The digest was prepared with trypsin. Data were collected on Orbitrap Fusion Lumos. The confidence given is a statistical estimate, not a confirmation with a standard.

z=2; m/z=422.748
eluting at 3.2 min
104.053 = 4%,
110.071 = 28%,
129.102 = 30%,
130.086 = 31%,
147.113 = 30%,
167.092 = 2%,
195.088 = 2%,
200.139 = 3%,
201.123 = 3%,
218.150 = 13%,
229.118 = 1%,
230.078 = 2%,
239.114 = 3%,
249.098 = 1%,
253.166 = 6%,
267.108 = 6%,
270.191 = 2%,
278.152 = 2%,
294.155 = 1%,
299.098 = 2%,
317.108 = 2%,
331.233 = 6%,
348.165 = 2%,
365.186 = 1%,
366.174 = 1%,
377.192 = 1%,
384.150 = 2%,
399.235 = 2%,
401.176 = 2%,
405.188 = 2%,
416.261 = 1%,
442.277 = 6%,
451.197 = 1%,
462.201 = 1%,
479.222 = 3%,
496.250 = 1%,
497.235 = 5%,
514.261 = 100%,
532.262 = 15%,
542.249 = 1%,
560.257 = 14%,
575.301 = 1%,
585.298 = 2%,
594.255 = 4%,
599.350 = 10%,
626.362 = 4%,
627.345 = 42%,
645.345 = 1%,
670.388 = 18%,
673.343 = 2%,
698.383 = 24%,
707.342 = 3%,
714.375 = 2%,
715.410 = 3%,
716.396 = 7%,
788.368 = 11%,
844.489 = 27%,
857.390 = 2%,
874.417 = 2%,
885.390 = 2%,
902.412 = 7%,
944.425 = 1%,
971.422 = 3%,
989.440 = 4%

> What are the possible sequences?
IREDIAK, 0.99

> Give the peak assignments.
- y1-18, 129.102
- y1-17, 130.086
- y1, 147.113
- y2-18, 200.139
- y2-17, 201.123
- y2, 218.150
- internal-DI, 229.118
- b2-17, 253.166
- b2, 270.191
- y3, 331.233
- b3, 399.235
- internal-RED, 401.176
- b4-18, 496.250
- b4-17, 497.235
- b4, 514.261
- y5, 575.301
- a5, 599.350
- b5, 627.345
- a6, 670.388
- b6, 698.383
- y6-17, 714.375
- prec, 844.489

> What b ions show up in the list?
b2, b3, b4, b5 and b6.

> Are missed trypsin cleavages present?
The peptide has 1, after R2.

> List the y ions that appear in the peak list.
y1, y2, y3 and y5.